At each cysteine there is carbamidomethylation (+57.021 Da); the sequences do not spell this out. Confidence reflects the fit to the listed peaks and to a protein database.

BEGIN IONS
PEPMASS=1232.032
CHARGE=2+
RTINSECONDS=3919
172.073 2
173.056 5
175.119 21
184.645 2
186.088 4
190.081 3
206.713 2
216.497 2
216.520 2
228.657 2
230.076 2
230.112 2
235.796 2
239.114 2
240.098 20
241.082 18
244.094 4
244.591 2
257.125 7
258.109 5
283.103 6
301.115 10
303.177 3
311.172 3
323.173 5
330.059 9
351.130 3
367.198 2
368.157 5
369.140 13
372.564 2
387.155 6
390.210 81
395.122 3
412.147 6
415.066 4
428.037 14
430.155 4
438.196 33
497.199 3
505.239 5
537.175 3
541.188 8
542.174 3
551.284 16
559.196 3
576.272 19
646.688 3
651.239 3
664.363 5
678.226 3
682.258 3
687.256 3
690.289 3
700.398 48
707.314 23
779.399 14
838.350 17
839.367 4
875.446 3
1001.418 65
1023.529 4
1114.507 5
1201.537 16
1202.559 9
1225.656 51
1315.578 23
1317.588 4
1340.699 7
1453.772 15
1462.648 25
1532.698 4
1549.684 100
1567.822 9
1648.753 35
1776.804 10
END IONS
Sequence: DGQEEQQVSFNSIYMMADSGAR (75%); alternatively NGEEEQQVSFNSIYMMADSGAR (20%)
Explained peaks (first sequence): [(175.119, "y1"), (303.177, "y3"), (390.210, "y4"), (505.239, "y5"), (576.272, "y6"), (707.314, "y7"), (838.350, "y8"), (1114.507, "y10"), (1201.537, "y11"), (1315.578, "y12"), (1549.684, "y14"), (1648.753, "y15"), (1776.804, "y16"), (173.056, "b2"), (301.115, "b3"), (430.155, "b4"), (559.196, "b5"), (687.256, "b6"), (1001.418, "b9"), (1462.648, "b13"), (690.289, "y7-NH3"), (283.103, "b3-H2O"), (412.147, "b4-H2O"), (541.188, "b5-H2O"), (542.174, "b5-NH3"), (186.088, "GQ internal"), (230.112, "QE-CO internal"), (240.098, "QE-H2O internal"), (257.125, "QQ internal"), (258.109, "QE internal")]

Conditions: Digestion enzyme: trypsin.